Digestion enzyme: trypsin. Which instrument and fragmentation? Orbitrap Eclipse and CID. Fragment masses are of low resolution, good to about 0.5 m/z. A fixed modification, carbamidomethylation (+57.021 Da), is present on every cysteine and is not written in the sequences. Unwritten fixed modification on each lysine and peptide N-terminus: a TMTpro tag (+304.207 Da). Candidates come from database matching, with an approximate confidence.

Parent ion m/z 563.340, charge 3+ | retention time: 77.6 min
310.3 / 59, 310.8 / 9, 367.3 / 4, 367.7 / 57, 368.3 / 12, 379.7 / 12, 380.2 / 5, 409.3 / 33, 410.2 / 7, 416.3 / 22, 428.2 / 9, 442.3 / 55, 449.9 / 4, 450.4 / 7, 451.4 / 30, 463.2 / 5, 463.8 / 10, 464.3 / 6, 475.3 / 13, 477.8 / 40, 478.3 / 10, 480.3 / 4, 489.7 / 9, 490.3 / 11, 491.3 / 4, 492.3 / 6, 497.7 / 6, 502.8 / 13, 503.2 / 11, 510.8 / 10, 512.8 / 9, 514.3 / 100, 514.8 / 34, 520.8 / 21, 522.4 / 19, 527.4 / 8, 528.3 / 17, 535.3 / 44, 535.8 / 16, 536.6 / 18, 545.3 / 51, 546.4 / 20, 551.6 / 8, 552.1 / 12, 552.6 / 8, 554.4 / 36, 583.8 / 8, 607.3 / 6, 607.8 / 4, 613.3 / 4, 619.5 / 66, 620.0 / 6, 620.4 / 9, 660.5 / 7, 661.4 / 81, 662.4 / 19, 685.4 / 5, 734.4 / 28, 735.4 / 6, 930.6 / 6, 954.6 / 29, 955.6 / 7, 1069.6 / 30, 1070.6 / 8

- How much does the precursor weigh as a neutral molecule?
  1686.998 Da, found by subtracting 1.00728 from the m/z and multiplying the difference by 3.

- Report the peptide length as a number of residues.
  Residues: 10.

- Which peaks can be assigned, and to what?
  451.4	y1 +K
522.4	y2 +A
619.5	y3 +P
310.3	y3^2
734.4	y4 +D
367.7	y4^2
930.6	y6 +PV
514.3	y7^2 +P
607.3	y8^2 +W
475.3	b2 +AV
661.4	b3 +W
428.2	b5^2 +PP
954.6	b6 +V
477.8	b6^2
1069.6	b7 +D
535.3	b7^2
583.8	b8^2 +P
662.4	b3+i
735.4	y4+i
955.6	b6+i
1070.6	b7+i

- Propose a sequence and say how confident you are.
  AVWPPVDPAK
Estimated confidence: 99%